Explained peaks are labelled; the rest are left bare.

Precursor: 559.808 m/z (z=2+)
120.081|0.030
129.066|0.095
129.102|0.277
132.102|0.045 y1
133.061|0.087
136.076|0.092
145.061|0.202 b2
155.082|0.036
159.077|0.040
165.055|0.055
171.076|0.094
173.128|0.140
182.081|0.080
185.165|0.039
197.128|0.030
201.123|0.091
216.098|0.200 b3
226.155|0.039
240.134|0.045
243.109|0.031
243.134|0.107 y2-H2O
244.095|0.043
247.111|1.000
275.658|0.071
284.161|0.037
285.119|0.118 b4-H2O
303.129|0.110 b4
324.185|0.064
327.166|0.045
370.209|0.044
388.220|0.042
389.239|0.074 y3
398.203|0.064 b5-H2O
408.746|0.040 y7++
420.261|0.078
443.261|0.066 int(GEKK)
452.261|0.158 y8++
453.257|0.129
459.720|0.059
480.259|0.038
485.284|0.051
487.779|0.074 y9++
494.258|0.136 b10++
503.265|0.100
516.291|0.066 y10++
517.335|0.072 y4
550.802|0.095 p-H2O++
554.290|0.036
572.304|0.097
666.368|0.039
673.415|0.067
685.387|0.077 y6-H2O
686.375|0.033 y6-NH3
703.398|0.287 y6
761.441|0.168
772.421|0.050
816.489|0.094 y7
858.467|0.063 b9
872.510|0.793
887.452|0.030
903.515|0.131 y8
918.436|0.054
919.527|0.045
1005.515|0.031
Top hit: SGASLGEKKEL [0.99]
PTMs: none | Molecular formula: C47H83N13O18 | Theoretical neutral mass: 1117.5979 Da | Explained intensity: 34% | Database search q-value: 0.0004 | Protein: Protein PRRC2B (PRRC2B, Q5JSZ5) | Taxon: Homo sapiens | Order taken from the database: G6-E7

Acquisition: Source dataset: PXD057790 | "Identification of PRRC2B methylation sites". Organism: Homo sapiens. Conditions of this sample: strain: HEK 293T; extract: chymotrypsin digest. The enzyme used for digestion was chymotrypsin. The instrument was Q Exactive, and the fragmentation method was HCD.